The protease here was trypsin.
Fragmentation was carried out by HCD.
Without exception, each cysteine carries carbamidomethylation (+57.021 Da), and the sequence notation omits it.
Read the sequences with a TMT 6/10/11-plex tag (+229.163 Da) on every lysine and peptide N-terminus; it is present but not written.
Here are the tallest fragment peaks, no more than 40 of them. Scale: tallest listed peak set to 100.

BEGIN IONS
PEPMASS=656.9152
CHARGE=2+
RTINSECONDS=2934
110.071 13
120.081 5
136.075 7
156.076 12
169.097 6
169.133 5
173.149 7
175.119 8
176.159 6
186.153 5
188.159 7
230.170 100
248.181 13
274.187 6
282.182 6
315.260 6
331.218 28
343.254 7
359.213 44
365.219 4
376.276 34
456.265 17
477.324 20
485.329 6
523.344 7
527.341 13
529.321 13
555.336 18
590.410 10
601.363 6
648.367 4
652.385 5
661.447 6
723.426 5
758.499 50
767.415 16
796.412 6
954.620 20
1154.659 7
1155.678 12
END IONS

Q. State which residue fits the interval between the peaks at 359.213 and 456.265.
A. Gap: 97.052 | Match: proline (P) | Residue mass: 97.053

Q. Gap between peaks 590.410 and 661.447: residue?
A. It works out to 71.037, which fits alanine (A) (residue mass 71.037).

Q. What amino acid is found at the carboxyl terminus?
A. Lysine (K)

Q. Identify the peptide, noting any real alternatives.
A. EPVPAITK
Confidence in the match: 99%
Not ruled out: none

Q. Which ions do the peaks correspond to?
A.
- 376.276: y1 +K
- 477.324: y2 +T
- 590.410: y3 +I
- 661.447: y4 +A
- 758.499: y5 +P
- 954.620: y7 +PV
- 359.213: b1 +E
- 456.265: b2 +P
- 555.336: b3 +V
- 652.385: b4 +P
- 723.426: b5 +A
- 331.218: a1
- 527.341: a3
- 169.097: internal-PA
- 282.182: internal-PAI
- 365.219: internal-PVPA
- 230.170: intact tag

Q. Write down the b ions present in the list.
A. b1, b2, b3, b4 and b5.

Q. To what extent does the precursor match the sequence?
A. That is an error of -0.7 ppm, since the calculated m/z is 656.9157.